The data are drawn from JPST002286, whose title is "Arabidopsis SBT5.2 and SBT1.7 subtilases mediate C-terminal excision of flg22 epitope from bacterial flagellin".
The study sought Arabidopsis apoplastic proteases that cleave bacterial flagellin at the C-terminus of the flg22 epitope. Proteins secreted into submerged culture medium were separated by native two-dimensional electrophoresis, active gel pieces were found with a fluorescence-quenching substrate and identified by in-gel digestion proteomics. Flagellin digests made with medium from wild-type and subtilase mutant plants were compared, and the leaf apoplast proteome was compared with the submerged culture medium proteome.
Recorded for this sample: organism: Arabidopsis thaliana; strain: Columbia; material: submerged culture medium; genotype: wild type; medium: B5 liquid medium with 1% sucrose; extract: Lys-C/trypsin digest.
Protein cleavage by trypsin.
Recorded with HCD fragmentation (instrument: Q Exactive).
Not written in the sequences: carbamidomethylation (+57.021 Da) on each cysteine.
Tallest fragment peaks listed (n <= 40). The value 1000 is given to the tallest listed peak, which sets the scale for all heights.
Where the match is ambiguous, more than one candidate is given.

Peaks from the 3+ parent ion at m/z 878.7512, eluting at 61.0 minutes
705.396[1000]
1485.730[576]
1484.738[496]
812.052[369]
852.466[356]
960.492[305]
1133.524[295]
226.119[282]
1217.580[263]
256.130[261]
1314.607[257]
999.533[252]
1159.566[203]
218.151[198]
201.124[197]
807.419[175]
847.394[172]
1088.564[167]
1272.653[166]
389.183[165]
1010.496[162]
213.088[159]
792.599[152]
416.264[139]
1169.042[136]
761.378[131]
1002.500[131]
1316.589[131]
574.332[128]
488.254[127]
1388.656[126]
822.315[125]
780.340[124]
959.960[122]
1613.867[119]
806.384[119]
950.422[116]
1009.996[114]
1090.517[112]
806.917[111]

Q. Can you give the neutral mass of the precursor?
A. Take the m/z, subtract 1.00728, multiply what remains by 3, and you get 2633.232 Da.

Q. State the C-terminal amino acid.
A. The residue is lysine (K).

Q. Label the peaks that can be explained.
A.
* 201.124 = b2
* 213.088 = internal PD
* 218.151 = y2
* 226.119 = internal PQ
* 256.130 = internal PAS
* 389.183 = internal PQY
* 488.254 = internal PQYV
* 705.396 = y6
* 780.340 = internal PDLCFF
* 806.917 = y13^2
* 807.419 = y13^2 isotope
* 812.052 = y21^3
* 852.466 = y7
* 999.533 = y8
* 1009.996 = y17^2
* 1010.496 = y17^2 isotope
* 1133.524 = y19^2
* 1159.566 = y9
* 1169.042 = y20^2
* 1217.580 = y21^2
* 1272.653 = y10
* 1484.738 = y12
* 1485.730 = y12 isotope

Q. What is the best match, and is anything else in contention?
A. SLPASCTSSMKPDLCFFPQYVAK
Assignment confidence: almost certain, 99%